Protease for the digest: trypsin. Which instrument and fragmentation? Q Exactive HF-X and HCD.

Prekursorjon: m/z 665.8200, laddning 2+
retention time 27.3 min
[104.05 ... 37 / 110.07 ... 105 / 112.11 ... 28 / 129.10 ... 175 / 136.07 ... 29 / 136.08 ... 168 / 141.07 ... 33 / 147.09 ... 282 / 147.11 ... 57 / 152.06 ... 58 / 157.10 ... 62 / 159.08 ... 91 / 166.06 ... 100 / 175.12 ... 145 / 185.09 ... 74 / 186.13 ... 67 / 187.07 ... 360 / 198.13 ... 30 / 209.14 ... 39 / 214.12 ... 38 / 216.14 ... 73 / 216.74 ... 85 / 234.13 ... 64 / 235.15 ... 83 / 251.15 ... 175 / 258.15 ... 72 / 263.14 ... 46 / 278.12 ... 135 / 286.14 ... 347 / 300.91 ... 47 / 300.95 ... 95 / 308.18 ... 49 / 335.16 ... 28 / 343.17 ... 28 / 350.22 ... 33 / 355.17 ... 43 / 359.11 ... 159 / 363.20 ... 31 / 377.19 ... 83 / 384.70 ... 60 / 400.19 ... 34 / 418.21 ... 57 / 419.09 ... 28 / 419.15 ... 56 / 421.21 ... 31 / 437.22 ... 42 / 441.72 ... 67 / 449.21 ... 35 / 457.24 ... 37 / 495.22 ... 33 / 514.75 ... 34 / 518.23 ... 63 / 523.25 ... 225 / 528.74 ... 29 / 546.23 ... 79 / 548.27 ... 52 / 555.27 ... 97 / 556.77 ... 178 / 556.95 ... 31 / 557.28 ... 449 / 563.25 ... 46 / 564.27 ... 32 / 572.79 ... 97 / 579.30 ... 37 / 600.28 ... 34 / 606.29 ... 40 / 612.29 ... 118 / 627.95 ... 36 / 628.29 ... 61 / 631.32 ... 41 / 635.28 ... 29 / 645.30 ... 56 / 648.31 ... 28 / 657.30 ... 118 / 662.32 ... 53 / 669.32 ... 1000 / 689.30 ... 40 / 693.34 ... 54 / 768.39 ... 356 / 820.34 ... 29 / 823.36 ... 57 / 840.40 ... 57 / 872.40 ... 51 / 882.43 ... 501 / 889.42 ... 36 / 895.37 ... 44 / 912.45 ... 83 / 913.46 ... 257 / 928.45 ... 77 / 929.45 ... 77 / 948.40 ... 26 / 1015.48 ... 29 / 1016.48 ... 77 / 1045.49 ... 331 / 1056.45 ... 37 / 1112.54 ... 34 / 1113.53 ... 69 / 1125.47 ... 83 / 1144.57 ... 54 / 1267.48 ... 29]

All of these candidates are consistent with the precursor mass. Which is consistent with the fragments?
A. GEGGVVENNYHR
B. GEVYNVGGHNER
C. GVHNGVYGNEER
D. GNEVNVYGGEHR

Result: B, GEVYNVGGHNER. Ion matches (b and y): 6 for A, 19 for B, 2 for C and 3 for D.

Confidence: firm, 99%
Peak annotations:
669.32 y6
882.43 y8
187.07 b2
768.39 y7
286.14 b3
1045.49 y9
523.25 y9++
129.10 int(VG-CO)
136.08 imm(Y)
175.12 y1
278.12 int(YN)
657.30 parent-NH3++
612.29 y5
110.07 imm(H)
555.27 y4
572.79 y10++
159.08 a2
235.15 int(VY-CO)
377.19 int(VYN)
546.23 b5-NH3
258.15 a3
441.72 y8++
186.13 int(NV-CO)
157.10 int(VG)
384.70 y7++
418.21 y3
645.30 b6-NH3
1144.57 y10
662.32 b6
563.25 b5
263.14 int(VY)
214.12 int(NV)
449.21 b4
564.27 y10-NH3++
421.21 a4
335.16 y6++